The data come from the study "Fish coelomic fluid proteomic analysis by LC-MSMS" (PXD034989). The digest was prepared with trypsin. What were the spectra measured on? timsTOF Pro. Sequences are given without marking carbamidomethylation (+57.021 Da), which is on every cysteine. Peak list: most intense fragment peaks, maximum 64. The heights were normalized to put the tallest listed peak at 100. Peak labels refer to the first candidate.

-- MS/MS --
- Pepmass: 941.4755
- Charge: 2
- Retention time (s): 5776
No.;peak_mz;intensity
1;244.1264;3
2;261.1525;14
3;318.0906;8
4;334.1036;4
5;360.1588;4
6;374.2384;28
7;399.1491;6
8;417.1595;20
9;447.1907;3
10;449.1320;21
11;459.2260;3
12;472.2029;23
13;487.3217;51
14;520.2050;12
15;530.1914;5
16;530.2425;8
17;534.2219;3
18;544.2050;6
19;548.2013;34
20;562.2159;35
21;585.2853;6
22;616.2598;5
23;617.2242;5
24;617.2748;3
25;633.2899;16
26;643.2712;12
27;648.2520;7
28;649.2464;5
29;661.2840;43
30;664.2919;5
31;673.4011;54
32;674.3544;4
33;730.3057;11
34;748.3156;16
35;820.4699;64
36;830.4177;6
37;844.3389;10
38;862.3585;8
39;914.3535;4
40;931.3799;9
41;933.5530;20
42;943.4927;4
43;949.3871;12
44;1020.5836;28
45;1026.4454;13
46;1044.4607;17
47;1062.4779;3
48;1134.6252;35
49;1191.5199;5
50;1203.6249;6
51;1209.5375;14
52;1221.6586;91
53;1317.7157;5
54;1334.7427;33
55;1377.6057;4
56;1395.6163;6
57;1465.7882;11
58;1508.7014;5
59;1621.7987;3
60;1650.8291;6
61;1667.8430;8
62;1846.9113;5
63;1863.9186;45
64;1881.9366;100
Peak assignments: 244.1264: y2-NH3, 261.1525: y2, 318.0906: internal-DSD, 334.1036: internal-SDM, 360.1588: internal-DML, 374.2384: y3, 399.1491: b4-H2O, 417.1595: b4, 447.1907: internal-SDML, 449.1320: internal-DSDM, 487.3217: y4, 520.2050: a5, 530.1914: b5-H2O, 548.2013: b5, 633.2899: a6, 643.2712: b6-H2O, 661.2840: b6, 673.4011: y5, 730.3057: b7-H2O, 748.3156: b7, 820.4699: y6, 862.3585: b8, 931.3799: b9-H2O, 933.5530: y7, 949.3871: b9, 1020.5836: y8, 1044.4607: b10-H2O, 1062.4779: b10, 1134.6252: y9, 1191.5199: b11-H2O, 1209.5375: b11, 1221.6586: y10, 1317.7157: y11-NH3, 1334.7427: y11, 1377.6057: b12-H2O, 1395.6163: b12, 1465.7882: y12, 1508.7014: b13, 1621.7987: b14, 1650.8291: y14-NH3, 1667.8430: y14, 1881.9366: precursor
Top hit: VDSDMLSNSIFWLINK (confidence 0.99)
Modified residues: none
Precursor error: +1.2 ppm
Measured neutral mass: 1880.936 Da
Residues the ladder does not order: V1-D2, S3-D4, N15-K16